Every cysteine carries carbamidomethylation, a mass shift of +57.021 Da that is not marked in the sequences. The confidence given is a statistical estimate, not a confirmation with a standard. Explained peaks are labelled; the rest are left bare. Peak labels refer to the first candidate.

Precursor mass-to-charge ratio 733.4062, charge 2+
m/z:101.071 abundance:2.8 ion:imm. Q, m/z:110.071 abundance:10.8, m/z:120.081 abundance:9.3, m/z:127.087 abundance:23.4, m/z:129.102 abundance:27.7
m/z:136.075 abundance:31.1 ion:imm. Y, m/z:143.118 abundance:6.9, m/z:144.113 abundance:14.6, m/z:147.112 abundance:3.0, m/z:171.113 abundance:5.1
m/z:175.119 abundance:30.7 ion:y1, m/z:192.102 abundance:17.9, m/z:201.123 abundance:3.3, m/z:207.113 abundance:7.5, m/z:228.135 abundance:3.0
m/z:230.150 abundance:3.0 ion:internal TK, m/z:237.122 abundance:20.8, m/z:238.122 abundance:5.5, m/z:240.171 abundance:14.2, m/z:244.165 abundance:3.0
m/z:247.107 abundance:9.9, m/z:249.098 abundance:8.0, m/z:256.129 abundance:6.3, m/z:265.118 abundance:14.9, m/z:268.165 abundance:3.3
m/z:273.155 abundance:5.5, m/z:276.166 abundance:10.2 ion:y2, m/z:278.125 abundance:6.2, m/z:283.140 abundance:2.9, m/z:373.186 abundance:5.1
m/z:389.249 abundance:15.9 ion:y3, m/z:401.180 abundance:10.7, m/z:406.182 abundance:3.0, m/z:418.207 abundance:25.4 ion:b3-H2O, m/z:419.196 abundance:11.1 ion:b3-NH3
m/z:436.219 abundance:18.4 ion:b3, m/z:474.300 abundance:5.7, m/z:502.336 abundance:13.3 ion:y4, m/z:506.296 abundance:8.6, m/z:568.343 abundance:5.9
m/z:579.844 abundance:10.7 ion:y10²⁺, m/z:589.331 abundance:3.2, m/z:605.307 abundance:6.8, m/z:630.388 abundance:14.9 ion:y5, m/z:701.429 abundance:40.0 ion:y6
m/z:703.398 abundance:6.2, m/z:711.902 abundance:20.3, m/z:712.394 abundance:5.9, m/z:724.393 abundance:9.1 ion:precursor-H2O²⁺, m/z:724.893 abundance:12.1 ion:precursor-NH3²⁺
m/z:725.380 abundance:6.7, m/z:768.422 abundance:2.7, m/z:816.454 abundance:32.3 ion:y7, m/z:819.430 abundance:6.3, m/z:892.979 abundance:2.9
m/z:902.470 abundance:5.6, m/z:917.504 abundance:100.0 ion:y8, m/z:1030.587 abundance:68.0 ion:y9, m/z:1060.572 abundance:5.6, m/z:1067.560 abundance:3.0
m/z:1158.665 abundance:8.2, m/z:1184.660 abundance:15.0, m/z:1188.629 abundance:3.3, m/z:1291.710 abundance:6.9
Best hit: [+43.0058]-YTKLTDAQILTR
Estimated confidence: very high, 98%
Modified residues: carbamylation on the N-terminus
Formula: C64H108N18O21
Calculated monoisotopic mass: 1464.7936 Da
Error: +2.9 ppm
Matched intensity: 54%
Bonds covered: 10 of 11
From protein: Replication factor C subunit 2 (RFC2, P35250)
Location: 190-201
Protein's organism: Homo sapiens
Residues whose order the peaks leave open: Y1-T2

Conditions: The sample is from Homo sapiens. Sample details: strain: LoVo. The protein sample was treated with trypsin for digestion. For these spectra the fragmentation method was HCD.